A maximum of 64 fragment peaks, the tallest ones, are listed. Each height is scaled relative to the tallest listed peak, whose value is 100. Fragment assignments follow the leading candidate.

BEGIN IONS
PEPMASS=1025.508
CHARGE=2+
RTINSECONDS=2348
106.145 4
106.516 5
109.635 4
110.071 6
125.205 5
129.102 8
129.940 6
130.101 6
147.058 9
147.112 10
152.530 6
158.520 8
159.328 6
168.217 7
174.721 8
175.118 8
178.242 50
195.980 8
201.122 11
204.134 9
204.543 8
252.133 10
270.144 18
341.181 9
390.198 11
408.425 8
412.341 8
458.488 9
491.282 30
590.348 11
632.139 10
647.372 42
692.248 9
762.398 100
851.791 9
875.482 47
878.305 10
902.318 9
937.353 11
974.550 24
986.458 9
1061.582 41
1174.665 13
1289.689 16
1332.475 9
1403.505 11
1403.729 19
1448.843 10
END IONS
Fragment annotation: y1-H2O at 129.102; y1 at 147.112; b2 at 201.122; y5 at 491.282; y6 at 590.348; y7 at 647.372; y8 at 762.398; y9 at 875.482; y10 at 974.550; y11 at 1061.582; y12 at 1174.665; y13 at 1289.689; y14 at 1403.729
Best candidate: VTATNC[+57.0215]NDLSVIN[+0.9840]GVSGTVK
ID confidence: near certain
Modified residues: carbamidomethylation on C6 and deamidation on N13; Calculated monoisotopic mass: 2049.0048 Da; Explained intensity: 53%; Backbone bonds with an ion: 12 of 19; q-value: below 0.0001; Protein match: Peptidase (PIOMA14_II_0413, A0A0S3UN39); Location: 42-61; Species: Prevotella intermedia; Precursor neutral mass: 2049.001 Da; Order not shown by the fragments: V1-T2, A3-C6, S16-V19

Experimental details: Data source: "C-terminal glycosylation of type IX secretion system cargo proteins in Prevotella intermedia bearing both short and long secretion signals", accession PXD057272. The biological material was derived from Prevotella intermedia ATCC 25611 = DSM 20706. Sample details: strain: ATCC 25611; medium: brain-heart infusion and tryptic soy broth with hemin, vitamin K and cysteine; time: 24 h growth. Digested with trypsin. Spectra from Orbitrap Fusion Lumos, fragmentation method HCD.